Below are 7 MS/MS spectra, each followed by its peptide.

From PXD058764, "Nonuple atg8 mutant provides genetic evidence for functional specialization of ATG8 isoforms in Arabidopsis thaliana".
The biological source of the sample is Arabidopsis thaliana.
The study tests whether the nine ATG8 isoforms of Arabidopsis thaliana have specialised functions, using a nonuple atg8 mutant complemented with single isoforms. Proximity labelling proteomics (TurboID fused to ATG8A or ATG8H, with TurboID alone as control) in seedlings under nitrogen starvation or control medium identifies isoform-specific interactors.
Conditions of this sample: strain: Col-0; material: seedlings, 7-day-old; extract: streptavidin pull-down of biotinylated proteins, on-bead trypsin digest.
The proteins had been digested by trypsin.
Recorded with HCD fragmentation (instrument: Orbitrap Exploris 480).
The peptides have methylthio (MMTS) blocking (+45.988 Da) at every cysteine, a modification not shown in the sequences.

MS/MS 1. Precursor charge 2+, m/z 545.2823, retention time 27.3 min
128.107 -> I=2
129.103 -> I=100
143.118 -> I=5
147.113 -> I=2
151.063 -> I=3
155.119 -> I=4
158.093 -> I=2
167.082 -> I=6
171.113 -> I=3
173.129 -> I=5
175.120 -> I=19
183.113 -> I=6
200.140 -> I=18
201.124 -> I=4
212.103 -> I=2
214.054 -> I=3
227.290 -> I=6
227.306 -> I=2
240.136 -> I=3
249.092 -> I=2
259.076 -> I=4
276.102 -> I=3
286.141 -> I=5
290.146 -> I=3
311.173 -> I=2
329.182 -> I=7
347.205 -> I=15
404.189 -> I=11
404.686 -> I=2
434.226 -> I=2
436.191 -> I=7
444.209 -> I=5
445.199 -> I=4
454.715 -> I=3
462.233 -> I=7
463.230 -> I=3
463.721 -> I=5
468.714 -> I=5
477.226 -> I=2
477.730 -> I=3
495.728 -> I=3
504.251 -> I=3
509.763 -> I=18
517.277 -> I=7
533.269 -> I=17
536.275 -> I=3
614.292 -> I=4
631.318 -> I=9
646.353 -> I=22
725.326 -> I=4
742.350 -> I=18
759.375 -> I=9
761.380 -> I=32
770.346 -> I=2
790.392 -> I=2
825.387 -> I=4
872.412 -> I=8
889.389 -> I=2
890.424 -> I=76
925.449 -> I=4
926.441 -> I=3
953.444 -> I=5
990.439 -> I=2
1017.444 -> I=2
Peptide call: AKEDLADATR - firm
Theoretical neutral mass: 1088.5462 Da; Mass error: +3.5 ppm
Interpreted peaks: 158.093 = y1-NH3, 175.120 = y1, 183.113 = b2-NH3, 200.140 = b2, 311.173 = b3-H2O, 329.182 = b3, 347.205 = y3, 444.209 = b4, 462.233 = y4, 509.763 = y9++, 533.269 = y5, 536.275 = p-H2O++, 646.353 = y6, 761.380 = y7, 872.412 = y8-H2O, 890.424 = y8

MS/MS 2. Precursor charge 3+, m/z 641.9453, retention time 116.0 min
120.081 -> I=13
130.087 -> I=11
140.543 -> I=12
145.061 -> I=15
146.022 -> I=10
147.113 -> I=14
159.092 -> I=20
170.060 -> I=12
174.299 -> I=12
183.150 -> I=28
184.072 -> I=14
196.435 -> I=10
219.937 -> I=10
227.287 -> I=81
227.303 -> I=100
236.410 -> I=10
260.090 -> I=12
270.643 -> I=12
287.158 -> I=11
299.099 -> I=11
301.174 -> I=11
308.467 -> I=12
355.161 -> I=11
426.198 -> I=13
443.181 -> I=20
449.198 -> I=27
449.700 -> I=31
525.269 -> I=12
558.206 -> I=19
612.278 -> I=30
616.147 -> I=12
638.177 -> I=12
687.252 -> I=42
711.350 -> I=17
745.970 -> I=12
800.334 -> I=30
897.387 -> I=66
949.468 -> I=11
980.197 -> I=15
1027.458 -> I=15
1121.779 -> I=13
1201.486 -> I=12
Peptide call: WPGAEAVGSGDPLEDFCK - good
Theoretical neutral mass: 1922.8179 Da; Mass error: -2.0 ppm
Interpreted peaks: 120.081 = imm. F, 130.087 = y1-NH3, 147.113 = y1, 159.092 = imm. W, 260.090 = int. SGD, 355.161 = int. PGAE, 426.198 = int. PGAEA, 443.181 = y3, 449.198 = y7++, 525.269 = int. PGAEAV, 558.206 = y4, 612.278 = b6, 687.252 = y5, 711.350 = b7, 800.334 = y6, 897.387 = y7, 1027.458 = b11

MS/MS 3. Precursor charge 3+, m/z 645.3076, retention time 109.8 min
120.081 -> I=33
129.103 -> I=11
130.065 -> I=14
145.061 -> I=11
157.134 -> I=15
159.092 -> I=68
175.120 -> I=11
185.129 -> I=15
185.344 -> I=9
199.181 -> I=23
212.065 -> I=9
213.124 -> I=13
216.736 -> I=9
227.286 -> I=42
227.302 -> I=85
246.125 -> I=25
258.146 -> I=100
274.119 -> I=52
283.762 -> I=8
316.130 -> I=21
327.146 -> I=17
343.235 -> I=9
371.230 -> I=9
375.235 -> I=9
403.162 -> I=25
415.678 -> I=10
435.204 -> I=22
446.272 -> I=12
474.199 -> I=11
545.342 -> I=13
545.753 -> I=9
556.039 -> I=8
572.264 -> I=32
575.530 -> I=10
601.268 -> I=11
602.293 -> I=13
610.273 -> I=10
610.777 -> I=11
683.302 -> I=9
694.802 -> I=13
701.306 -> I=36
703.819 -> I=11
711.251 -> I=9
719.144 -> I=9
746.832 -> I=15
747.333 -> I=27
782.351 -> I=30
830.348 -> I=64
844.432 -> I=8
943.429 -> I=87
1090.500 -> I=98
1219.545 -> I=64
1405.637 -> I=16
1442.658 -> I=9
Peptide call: SGLLASWEFLEEHMER - firm
Theoretical neutral mass: 1932.9040 Da; Mass error: -1.6 ppm; Source protein: Acetyl-CoA carboxylase 1 (ACC1, Q38970); Protein positions: 1096-1111
Interpreted peaks: 120.081 = imm. F, 145.061 = b2, 157.134 = int. LA-CO, 159.092 = imm. W, 175.120 = y1, 185.129 = int. LA, 246.125 = int. SW-CO, 258.146 = b3, 274.119 = int. SW, 316.130 = int. WE, 343.235 = a4, 371.230 = b4, 403.162 = int. SWE, 415.678 = y6++, 435.204 = y3, 474.199 = int. ASWE, 545.753 = y8++, 572.264 = y4, 601.268 = y9-H2O++, 610.273 = y9++, 610.777 = y9++ iso1, 683.302 = y5-H2O, 694.802 = y10-NH3++, 701.306 = y5, 746.832 = y11++, 782.351 = y12++, 830.348 = y6, 943.429 = y7, 1090.500 = y8, 1219.545 = y9, 1405.637 = y10

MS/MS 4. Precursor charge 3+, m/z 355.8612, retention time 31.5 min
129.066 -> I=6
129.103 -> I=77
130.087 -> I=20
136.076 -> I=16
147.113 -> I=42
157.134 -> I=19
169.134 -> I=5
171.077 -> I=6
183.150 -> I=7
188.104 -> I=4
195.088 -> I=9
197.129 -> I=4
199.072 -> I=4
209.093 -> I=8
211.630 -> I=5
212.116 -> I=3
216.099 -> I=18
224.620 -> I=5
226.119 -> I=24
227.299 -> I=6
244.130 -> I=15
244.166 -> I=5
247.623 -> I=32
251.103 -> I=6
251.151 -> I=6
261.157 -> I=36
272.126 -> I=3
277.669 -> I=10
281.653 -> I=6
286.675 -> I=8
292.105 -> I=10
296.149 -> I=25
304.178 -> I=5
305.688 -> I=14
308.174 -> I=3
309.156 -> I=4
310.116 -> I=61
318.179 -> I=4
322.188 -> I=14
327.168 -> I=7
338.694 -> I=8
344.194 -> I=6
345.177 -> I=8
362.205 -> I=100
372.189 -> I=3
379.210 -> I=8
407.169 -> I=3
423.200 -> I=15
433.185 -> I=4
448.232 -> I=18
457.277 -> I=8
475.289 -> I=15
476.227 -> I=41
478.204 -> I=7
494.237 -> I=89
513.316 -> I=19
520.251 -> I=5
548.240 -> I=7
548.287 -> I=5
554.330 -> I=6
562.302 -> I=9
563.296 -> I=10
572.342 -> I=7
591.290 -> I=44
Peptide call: AIHGDPLTNK - firm
Theoretical neutral mass: 1064.5615 Da; Mass error: +0.3 ppm
Interpreted peaks: 129.103 = y1-H2O, 130.087 = y1-NH3, 147.113 = y1, 157.134 = a2, 188.104 = int. TN-CO, 195.088 = int. HG, 216.099 = int. TN, 244.130 = y2-NH3, 247.623 = b5++, 251.151 = int. IH, 261.157 = y2, 277.669 = y5-H2O++, 286.675 = y5++, 296.149 = b6++, 304.178 = b3-H2O, 308.174 = int. IHG, 310.116 = int. HGD, 322.188 = b3, 344.194 = y3-H2O, 345.177 = y3-NH3, 362.205 = y3, 379.210 = b4, 407.169 = int. HGDP, 423.200 = int. IHGD, 457.277 = y4-H2O, 475.289 = y4, 476.227 = b5-H2O, 494.237 = b5, 554.330 = y5-H2O, 563.296 = a6, 572.342 = y5, 591.290 = b6

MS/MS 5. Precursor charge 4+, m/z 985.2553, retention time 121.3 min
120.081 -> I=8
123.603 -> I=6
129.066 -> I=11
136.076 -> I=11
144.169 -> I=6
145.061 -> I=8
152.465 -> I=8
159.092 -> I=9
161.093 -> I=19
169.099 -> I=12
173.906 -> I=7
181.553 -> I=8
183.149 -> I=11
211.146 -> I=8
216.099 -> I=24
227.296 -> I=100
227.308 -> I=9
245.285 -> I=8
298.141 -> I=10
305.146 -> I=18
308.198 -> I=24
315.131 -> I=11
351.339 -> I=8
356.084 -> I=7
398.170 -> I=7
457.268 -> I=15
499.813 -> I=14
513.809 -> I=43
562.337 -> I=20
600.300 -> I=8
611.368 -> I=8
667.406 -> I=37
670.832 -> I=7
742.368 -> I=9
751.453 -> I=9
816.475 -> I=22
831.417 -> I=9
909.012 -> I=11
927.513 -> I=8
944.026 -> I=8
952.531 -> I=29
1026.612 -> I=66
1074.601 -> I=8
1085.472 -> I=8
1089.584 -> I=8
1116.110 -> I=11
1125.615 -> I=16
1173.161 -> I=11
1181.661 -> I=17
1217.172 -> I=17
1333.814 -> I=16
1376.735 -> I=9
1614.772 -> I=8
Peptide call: RKPTVYAPLPPLPAEWSPFTLASDDGGAATAAGDLVSGAA - good
Theoretical neutral mass: 3936.9898 Da; Mass error: +0.6 ppm
Interpreted peaks: 120.081 = imm. F, 129.066 = int. GA, 136.076 = imm. Y, 145.061 = int. SG, 159.092 = imm. W, 161.093 = y2, 169.099 = int. AP, 183.149 = int. PL-CO, 211.146 = int. PL, 216.099 = int. SGA, 298.141 = int. PAE, 305.146 = y4, 308.198 = int. PLP, 315.131 = int. AAGD, 457.268 = b8++, 513.809 = b9++, 562.337 = b10++, 667.406 = b12++, 742.368 = y9-H2O, 751.453 = b14++, 816.475 = b7, 831.417 = y10, 909.012 = b16++, 944.026 = b17-NH3++, 952.531 = b17++, 1026.612 = b9, 1074.601 = b19++, 1116.110 = b20-H2O++, 1181.661 = b21++, 1217.172 = b22++, 1333.814 = b12

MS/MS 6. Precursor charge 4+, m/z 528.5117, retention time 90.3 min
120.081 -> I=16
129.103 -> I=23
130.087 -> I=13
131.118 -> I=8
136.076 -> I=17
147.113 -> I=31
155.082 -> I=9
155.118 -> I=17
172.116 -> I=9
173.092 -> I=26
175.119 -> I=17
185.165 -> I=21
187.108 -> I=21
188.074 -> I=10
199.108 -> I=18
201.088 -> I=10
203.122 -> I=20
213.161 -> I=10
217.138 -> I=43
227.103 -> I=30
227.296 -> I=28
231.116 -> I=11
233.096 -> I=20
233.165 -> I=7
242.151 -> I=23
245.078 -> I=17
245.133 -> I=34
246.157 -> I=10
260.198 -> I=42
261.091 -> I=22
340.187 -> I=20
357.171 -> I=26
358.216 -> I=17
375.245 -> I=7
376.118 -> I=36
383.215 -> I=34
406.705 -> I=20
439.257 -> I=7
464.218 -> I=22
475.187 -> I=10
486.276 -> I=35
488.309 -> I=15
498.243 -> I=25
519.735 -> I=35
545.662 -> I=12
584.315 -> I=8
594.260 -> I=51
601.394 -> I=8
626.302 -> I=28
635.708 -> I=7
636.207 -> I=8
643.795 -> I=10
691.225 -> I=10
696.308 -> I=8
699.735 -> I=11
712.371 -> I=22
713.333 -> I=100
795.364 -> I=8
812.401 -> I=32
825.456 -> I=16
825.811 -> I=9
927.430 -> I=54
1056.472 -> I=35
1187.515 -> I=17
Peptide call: MLLQPELVMEDVSQDHAR - firm
Theoretical neutral mass: 2110.0187 Da; Mass error: -0.5 ppm
Interpreted peaks: 175.119 = y1, 185.165 = int. LV-CO, 187.108 = int. VS, 199.108 = int. PE-CO, 203.122 = int. VM-CO, 213.161 = int. LV, 217.138 = a2, 227.103 = int. PE, 231.116 = int. VM, 233.096 = int. ME-CO, 242.151 = int. LQ, 245.078 = int. ED, 245.133 = b2, 246.157 = y2, 261.091 = int. ME, 340.187 = int. PEL, 357.171 = y6++, 358.216 = b3, 376.118 = int. MED, 383.215 = y3, 406.705 = y7++, 439.257 = int. PELV, 464.218 = y8++, 475.187 = int. VMED, 486.276 = b4, 498.243 = y4, 519.735 = y9-H2O++, 594.260 = y10++, 626.302 = y5, 643.795 = y11++, 696.308 = y6-NH3, 712.371 = b6, 713.333 = y6, 812.401 = y7, 825.456 = b7, 927.430 = y8, 1056.472 = y9, 1187.515 = y10

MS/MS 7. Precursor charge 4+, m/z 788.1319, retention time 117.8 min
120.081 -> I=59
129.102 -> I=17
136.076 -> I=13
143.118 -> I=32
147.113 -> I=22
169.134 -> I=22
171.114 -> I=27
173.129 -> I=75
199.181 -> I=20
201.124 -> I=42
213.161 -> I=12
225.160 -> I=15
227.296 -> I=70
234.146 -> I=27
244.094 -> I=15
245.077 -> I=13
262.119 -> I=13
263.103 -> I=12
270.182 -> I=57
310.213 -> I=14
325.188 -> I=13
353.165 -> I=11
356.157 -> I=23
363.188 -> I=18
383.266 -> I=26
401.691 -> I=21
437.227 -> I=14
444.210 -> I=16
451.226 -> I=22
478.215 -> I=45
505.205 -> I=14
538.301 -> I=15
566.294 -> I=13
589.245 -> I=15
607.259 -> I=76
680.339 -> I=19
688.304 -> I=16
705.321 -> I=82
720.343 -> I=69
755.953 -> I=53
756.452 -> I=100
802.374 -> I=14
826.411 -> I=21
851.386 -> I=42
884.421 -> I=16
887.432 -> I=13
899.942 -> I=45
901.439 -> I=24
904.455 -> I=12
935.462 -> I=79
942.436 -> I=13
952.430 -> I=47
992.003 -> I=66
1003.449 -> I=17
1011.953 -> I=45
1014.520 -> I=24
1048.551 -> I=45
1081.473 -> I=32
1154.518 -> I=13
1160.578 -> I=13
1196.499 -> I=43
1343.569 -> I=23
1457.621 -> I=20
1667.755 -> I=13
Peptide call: TVNEFNPVIIPSNGPLNFDETMIEDESK - firm
Theoretical neutral mass: 3148.4911 Da; Mass error: +2.4 ppm
Interpreted peaks: 120.081 = imm. F, 129.102 = y1-H2O, 147.113 = y1, 173.129 = a2, 201.124 = b2, 213.161 = int. VI, 234.146 = y2, 244.094 = int. NE, 245.077 = int. DE, 262.119 = int. FN, 263.103 = int. FD, 310.213 = int. PVI, 325.188 = int. PLN, 356.157 = int. PSNG, 363.188 = y3, 444.210 = b4, 478.215 = y4, 505.205 = int. NEFN, 566.294 = int. PSNGPL, 589.245 = y5-H2O, 607.259 = y5, 705.321 = b6, 720.343 = y6, 802.374 = b7, 851.386 = y7, 884.421 = b8-NH3, 901.439 = b8, 952.430 = y8, 1003.449 = y18-NH3++, 1011.953 = y18++, 1014.520 = b9, 1081.473 = y9, 1196.499 = y10, 1343.569 = y11, 1457.621 = y12, 1667.755 = y14